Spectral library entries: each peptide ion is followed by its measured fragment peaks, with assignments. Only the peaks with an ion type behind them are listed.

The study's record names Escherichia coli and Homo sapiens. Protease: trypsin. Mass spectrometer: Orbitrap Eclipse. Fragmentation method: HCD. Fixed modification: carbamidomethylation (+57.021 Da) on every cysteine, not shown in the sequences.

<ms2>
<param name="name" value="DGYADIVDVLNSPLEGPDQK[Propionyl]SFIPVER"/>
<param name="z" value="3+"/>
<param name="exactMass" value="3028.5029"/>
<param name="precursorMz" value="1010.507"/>
<MZ>120.080 136.075 175.118 183.149 197.128 211.144 228.134 287.135 300.155 304.161 314.171 336.118 340.186 398.167 407.155 483.257 500.282 504.173 522.183 607.273 613.367 617.257 635.267 686.365 714.878 734.336 760.436 831.351 847.467 849.362 884.465 927.980 928.479 948.435 1031.587 1061.511 1159.645 1175.555 1262.587 1274.676 1371.726 1428.745 1539.784 1557.789 1767.926</MZ>
<RelativeIntensity>5.6 13.6 9.6 4.3 2.1 3.6 3.8 2.1 2.2 4.4 2.3 9.3 4.5 2.2 5.6 3.8 100.0 6.6 12.5 3.4 10.7 5.0 9.4 3.9 5.5 6.7 7.4 2.3 29.3 7.5 8.8 3.1 4.8 8.6 10.6 3.7 6.2 2.5 7.1 2.3 10.6 20.3 2.9 3.3 4.6</RelativeIntensity>
<ion>"immonium F" "immonium Y" "y1" "PL-CO internal" "PV internal" "PL internal" "LN internal" "y2-NH3" "ADI internal" "y2" "VDV internal" "b3" "PLE internal" "GPDQ internal" "b4" "y4-NH3" "y4" "b5-H2O" "b5" "a6" "y5" "b6-H2O" "b6" "y11 2+" "y12 2+" "b7" "y6" "b8-H2O" "y7" "b8" "y15 2+" "y16 2+" "y16 2+ isotope" "b9" "y8" "b10" "y9" "b11" "b12" "y10" "y11" "y12" "y13-H2O" "y13" "y15"</ion>
</ms2>
How sure: 90%

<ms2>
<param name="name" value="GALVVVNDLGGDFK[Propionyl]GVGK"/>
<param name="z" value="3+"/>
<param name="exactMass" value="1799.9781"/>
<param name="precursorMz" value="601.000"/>
<MZ>120.081 129.102 130.086 147.113 187.108 204.134 242.150 313.224 341.218 360.225 412.292 440.287 544.346 691.414 806.444 863.460 920.482 1033.567 1148.591 1262.634</MZ>
<RelativeIntensity>84.0 21.1 9.2 14.9 28.5 28.7 58.6 14.9 53.2 36.0 7.4 19.8 16.2 20.2 9.0 23.4 100.0 13.4 7.9 12.0</RelativeIntensity>
<ion>"immonium F" "y1-H2O" "y1-NH3" "y1" "y2-NH3" "y2" "b3" "a4" "b4" "y4" "a5" "b5" "y5" "y6" "y7" "y8" "y9" "y10" "y11" "y12"</ion>
</ms2>
How sure: 90%